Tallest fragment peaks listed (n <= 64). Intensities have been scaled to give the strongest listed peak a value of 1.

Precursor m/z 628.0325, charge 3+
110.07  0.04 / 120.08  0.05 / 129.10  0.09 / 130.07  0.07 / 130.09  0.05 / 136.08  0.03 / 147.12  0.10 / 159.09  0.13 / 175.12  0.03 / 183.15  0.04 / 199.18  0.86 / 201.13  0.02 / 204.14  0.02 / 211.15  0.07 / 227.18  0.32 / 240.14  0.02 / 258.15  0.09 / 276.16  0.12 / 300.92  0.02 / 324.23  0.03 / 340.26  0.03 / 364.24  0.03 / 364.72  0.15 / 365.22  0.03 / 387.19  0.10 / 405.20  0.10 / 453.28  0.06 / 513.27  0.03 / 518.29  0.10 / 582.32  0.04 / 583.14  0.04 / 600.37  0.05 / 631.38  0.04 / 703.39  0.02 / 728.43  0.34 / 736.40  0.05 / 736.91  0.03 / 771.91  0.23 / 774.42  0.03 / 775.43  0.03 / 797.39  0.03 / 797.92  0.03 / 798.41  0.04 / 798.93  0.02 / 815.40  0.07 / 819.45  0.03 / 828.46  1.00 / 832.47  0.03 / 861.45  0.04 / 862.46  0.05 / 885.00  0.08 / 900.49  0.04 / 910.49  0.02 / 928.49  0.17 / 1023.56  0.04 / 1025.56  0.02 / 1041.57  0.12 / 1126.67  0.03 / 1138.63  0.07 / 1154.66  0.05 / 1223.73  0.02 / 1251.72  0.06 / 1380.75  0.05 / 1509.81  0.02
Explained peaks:
129.10,y1-H2O
130.09,y1-NH3
147.12,y1
183.15,int(IP-CO)
199.18,a2
201.13,int(SI)
211.15,int(IP)
227.18,b2
258.15,y2-H2O
276.16,y2
324.23,int(IPL)
340.26,b3
364.72,y6++
387.19,y3-H2O
405.20,y3
453.28,int(PLIE)
518.29,y4
582.32,int(PLIEE)
631.38,y5
728.43,y6
736.40,y12++
771.91,y13++
819.45,y14-H2O++
828.46,y14++
885.00,y15++
1023.56,b9-H2O
1041.57,b9
1126.67,a10
1154.66,b10
1251.72,b11
Potential peptides:
* LILAEREESIPLIEEK	very strong
Molecular formula: C84H144N20O28 | Mass error: +15.8 ppm | Cleavages seen: 11 of 15 | Precursor neutral mass: 1881.076 Da | Residues the ladder does not order: E5-S9
Probably co-isolated: ILHPAVSNWSAWQIEK/3 at m/z 627.01, with b3 364.24, y5 703.39, y6 774.42, y7 861.45

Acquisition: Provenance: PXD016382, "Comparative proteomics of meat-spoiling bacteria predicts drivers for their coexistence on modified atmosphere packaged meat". Recorded for this sample: material: bacterial cells; medium: meat simulation medium; time: exponential growth phase. The sample was digested using trypsin. Recorded with HCD fragmentation (instrument: Q Exactive HF-X).